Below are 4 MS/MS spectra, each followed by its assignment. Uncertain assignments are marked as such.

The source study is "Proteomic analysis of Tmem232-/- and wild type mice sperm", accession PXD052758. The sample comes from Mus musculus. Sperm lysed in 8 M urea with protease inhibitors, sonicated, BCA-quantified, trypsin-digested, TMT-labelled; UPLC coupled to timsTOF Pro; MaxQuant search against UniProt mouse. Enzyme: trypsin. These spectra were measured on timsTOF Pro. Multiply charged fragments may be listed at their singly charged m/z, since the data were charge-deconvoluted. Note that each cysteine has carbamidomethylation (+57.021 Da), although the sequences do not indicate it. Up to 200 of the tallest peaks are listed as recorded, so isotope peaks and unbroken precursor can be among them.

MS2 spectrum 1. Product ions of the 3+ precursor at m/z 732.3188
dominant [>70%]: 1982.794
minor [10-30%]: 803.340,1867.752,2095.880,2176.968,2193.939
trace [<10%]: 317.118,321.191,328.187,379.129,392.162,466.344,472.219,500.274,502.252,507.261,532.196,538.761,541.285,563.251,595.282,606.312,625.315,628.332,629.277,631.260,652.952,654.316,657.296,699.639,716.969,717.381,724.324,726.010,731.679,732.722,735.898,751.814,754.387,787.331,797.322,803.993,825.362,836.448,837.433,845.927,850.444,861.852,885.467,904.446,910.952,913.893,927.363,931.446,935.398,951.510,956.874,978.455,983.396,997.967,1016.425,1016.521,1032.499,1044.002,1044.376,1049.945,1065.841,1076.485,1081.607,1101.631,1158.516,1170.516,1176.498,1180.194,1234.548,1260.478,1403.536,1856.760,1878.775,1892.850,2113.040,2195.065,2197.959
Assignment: VIDFDENTALDDTEEGSFR and a sodium ion in place of a proton (+21.982 Da), position not fixed by the fragments (0.40); something else (0.60)
Interpreted peaks: 1982.794 y17, 2095.880 y18, 1867.752 y16, 803.340 y14^2, 328.187 b3, 595.282 y5, 825.362 y7, 983.396 y17-NH3^2, 1856.760 b17-NH3, 724.324 y6, 631.260 y11^2

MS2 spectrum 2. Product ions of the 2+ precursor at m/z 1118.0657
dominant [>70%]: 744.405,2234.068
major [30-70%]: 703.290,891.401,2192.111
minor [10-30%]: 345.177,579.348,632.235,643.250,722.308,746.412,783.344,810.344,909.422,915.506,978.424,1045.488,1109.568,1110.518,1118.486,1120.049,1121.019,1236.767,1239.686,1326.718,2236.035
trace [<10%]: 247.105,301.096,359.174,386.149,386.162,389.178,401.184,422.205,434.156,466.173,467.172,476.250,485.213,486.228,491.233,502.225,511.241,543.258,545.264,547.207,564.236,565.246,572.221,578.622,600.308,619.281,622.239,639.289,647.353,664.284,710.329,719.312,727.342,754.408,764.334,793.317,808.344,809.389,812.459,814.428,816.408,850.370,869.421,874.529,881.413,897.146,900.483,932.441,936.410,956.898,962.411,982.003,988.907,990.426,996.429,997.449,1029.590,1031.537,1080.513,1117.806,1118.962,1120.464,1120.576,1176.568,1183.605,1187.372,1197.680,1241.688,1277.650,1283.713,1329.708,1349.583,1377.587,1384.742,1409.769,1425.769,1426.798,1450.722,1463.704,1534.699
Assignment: ATTACSFAVSPNLK(carb)PMQQIK (0.40); something else (0.60)
Interpreted peaks: 744.405 y6, 891.401 b9-H2O, 810.344 b8, 1326.718 y11, 1239.686 y10, 915.506 y7, 978.424 b10-H2O, 345.177 b4, 466.173 int. ACSF, 647.353 y5

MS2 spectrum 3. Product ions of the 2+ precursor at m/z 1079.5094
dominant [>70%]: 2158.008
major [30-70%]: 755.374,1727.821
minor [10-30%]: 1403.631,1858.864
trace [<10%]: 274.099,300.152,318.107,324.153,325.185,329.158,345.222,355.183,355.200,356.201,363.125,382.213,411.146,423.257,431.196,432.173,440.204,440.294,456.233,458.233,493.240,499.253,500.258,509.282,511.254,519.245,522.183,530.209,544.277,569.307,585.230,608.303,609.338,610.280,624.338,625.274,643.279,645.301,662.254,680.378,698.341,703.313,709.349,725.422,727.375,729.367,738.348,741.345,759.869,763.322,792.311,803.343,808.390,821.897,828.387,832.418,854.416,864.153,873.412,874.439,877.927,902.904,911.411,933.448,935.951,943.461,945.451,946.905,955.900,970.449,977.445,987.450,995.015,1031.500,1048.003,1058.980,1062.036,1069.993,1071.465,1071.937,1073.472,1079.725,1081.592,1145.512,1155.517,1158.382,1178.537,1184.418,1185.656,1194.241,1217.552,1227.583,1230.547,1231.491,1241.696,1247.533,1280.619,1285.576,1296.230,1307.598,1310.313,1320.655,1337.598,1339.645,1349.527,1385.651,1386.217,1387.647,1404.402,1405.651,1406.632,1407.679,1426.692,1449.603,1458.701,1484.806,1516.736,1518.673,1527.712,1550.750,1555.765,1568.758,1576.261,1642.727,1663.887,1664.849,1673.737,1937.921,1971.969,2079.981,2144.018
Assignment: GEIMPNIPQM(ox)SAFW(diox)YAVR (0.30); GEIMPNIP(ox)QMSAFW(diox)YAVR (0.05); something else (0.65)
These differ only in where the modification sits.
Interpreted peaks (best match): 2158.008 precursor, 1727.821 y14, 755.374 b7, 1858.864 y15, 1403.631 y11, 300.152 b3, 727.375 a7, 431.196 b4, 738.348 b7-NH3, 1339.645 y11-CH4SO, 325.185 int. PNI, 1031.500 y8, 873.412 y6, 625.274 b6-NH3, 1971.969 y16, 345.222 y3, 1178.537 y9, 1385.651 y11-H2O, 1516.736 y12, 1285.576 b12

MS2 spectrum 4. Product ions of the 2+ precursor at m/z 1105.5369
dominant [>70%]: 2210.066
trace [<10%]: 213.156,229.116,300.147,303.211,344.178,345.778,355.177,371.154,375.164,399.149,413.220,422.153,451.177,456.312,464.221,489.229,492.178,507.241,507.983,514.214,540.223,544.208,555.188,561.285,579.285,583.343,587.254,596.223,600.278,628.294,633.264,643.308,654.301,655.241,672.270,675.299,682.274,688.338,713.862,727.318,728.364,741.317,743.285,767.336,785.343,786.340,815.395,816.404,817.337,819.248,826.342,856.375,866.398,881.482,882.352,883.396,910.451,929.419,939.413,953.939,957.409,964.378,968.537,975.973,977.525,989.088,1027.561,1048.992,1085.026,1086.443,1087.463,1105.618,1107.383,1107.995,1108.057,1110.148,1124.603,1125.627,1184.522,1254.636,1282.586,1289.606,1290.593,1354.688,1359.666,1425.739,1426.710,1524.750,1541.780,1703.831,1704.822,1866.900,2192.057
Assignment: LETYYN(deam)ATEPVISFYDKR (0.80); something else (0.20)
Interpreted peaks: 1124.603 y9, 303.211 y2, 344.178 b3, 1866.900 y15, 1086.443 b9, 1703.831 y14, 507.241 b4, 785.343 b6, 786.340 b6 iso1, 728.364 y5, 1027.561 y8, 815.395 y6, 1354.688 y11, 1704.822 y14 iso1, 939.413 b8-H2O, 1048.992 y17^2, 1282.586 b11, 1425.739 y12, 929.419 a8, 489.229 b4-H2O, 856.375 b7, 957.409 b8